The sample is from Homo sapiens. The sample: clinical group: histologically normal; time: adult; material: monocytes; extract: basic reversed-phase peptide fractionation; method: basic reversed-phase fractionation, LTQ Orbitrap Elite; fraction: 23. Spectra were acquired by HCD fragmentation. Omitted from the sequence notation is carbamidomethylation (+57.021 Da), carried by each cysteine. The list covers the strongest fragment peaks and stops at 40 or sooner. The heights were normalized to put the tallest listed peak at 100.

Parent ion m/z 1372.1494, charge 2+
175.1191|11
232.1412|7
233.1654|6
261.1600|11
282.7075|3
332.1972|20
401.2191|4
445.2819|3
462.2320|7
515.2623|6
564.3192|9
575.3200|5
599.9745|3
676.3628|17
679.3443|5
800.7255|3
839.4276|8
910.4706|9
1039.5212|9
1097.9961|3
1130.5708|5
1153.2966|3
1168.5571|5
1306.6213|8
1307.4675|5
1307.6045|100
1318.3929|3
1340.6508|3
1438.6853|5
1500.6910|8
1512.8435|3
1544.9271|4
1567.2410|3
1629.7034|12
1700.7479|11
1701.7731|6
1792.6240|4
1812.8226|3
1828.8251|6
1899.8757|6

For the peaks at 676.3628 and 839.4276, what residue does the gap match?
The gap amounts to 163.0648; the matching residue is tyrosine (Y) at residue mass 163.0633.

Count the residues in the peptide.
It has 25 residues.

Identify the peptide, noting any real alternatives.
* IFALSNPTAQAECTAEEAYTLTEGR (confidence 99%)

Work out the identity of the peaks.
[(175.1191, "y1"), (232.1412, "y2"), (233.1654, "a2"), (261.1600, "b2"), (332.1972, "b3"), (445.2819, "b4"), (462.2320, "y4"), (575.3200, "y5"), (676.3628, "y6"), (839.4276, "y7"), (910.4706, "y8"), (1039.5212, "y9"), (1097.9961, "y20-NH3 2+"), (1168.5571, "y10"), (1306.6213, "y24-H2O 2+"), (1340.6508, "y12"), (1500.6910, "y13"), (1629.7034, "y14"), (1700.7479, "y15"), (1828.8251, "y16"), (1899.8757, "y17")]

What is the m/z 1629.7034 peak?
What appears at m/z 1629.7034 is y14, namely the last 14 residues (ECTAEEAYTLTEGR), charge 1+.